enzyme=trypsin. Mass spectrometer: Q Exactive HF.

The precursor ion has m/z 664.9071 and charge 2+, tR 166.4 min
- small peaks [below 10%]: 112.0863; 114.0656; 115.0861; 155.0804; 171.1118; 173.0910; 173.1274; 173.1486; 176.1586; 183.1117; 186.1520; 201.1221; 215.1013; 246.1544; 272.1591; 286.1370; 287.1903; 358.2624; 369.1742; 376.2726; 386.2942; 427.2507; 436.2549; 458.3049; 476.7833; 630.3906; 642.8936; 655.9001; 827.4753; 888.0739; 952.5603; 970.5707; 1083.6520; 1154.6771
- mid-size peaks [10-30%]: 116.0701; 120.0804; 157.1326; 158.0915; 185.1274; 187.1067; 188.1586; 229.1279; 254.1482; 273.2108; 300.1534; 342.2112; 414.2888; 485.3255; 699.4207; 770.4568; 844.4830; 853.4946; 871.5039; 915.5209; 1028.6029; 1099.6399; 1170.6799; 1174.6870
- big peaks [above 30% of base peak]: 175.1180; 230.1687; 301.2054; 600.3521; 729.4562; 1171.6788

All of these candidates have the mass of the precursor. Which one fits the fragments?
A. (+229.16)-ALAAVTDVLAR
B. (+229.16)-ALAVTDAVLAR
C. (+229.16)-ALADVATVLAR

Option C, (+229.16)-ALADVATVLAR.

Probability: 0.99
Peak assignments:
112.0863  imm(R-NH3)
155.0804  int AT-H2O
157.1326  int LA-CO
158.0915  y1-NH3
171.1118  int VA
173.0910  int AT
173.1274  int TV-CO
175.1180  y1
183.1117  int TV-H2O
185.1274  int LA
187.1067  int DV-CO
201.1221  int TV
215.1013  int DV
229.1279  y2-NH3
230.1687  cleaved tag
246.1544  y2
254.1482  int VAT-H2O
272.1591  int VAT
273.2108  a1
286.1370  int ADV
300.1534  int LAD
301.2054  b1
342.2112  y3-NH3
386.2942  a2
414.2888  b2
458.3049  y4
485.3255  b3
600.3521  b4
630.3906  y6
655.9001  prec-H2O(2+)
699.4207  b5
729.4562  y7
770.4568  b6
844.4830  y8
853.4946  b7-H2O
871.5039  b7
915.5209  y9
952.5603  b8-H2O
970.5707  b8
1028.6029  y10
1083.6520  b9